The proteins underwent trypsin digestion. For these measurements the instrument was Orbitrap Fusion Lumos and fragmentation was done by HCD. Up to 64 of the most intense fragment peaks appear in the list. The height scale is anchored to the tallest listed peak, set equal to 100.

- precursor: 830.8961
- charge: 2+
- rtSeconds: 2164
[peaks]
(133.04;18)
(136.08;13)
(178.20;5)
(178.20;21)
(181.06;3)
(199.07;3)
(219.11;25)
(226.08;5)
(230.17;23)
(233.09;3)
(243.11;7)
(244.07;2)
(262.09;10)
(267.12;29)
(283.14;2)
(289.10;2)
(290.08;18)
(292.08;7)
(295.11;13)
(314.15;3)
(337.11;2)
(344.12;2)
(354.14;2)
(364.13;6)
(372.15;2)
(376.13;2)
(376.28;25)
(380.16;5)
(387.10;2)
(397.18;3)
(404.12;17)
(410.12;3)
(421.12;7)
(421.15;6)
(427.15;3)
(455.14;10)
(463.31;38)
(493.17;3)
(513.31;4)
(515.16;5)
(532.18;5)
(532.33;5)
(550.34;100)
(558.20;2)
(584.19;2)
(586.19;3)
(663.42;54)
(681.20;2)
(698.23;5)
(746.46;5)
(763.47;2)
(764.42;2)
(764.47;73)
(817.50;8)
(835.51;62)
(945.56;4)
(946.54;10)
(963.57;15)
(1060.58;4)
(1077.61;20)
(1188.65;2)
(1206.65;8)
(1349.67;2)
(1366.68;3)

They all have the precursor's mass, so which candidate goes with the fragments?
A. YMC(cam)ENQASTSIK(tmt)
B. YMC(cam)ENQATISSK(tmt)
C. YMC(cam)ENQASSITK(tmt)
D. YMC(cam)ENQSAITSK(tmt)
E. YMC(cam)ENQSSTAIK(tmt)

It's B: YMC(cam)ENQATISSK(tmt). Matching the b and y ions to the spectrum gives 11 for A, 14 for B, 11 for C, 11 for D and 10 for E.

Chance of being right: 0.99
Peak identities: 133.04: imm. C(cam), 136.08: imm. Y, 230.17: intact tag, 243.11: int NQ, 262.09: int C(cam)E-CO, 267.12: a2, 290.08: int C(cam)E, 292.08: int MC(cam), 295.11: b2, 314.15: int NQA, 354.14: int ENQ-H2O, 372.15: int ENQ, 376.28: y1, 404.12: int C(cam)EN, 421.12: int MC(cam)E, 427.15: a3, 455.14: b3, 463.31: y2, 532.18: int C(cam)ENQ, 532.33: y3-H2O, 550.34: y3, 584.19: b4, 663.42: y4, 681.20: b5-NH3, 698.23: b5, 746.46: y5-H2O, 764.47: y5, 817.50: y6-H2O, 835.51: y6, 945.56: y7-H2O, 946.54: y7-NH3, 963.57: y7, 1060.58: y8-NH3, 1077.61: y8, 1188.65: y9-H2O, 1206.65: y9, 1349.67: y10-NH3, 1366.68: y10